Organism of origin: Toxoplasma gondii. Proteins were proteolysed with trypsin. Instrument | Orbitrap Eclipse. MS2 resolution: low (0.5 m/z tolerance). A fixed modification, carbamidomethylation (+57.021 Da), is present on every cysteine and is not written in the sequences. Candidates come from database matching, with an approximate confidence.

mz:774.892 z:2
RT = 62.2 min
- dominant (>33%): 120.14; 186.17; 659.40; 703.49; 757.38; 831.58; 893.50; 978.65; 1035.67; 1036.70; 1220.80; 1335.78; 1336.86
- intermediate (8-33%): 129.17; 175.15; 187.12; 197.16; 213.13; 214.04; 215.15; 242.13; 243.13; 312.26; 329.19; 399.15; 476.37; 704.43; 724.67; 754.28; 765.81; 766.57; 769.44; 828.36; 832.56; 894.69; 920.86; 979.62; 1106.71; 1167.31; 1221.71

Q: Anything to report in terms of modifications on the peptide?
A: The answer is no.

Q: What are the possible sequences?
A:
1. NVDGGAGFGAGGLSLTR [very high, 99%]

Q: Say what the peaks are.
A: 831.58 = y9; 1035.67 = y11; 186.17 = a2; 1335.78 = y15; 1336.86 = y15 isotope; 1036.70 = y11 isotope; 978.65 = y10; 120.14 = imm(F); 703.49 = y7; 1220.80 = y14; 214.04 = b2; 832.56 = y9 isotope; 175.15 = y1; 1221.71 = y14 isotope; 979.62 = y10 isotope; 312.26 = b3-17; 1106.71 = y12; 476.37 = y4; 197.16 = b2-17; 765.81 = precursor-18^2; 329.19 = b3; 704.43 = y7 isotope

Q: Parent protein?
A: Chromodomain helicase DNA binding protein CHD1/SWI2/SNF2 (TGME49_258240, S8F110), residues 1437 to 1453.

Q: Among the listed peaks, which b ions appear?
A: b2 and b3.

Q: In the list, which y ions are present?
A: y1, y4, y7, y9, y10, y11, y12, y14 and y15.

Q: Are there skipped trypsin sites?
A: Missed cleavages: none.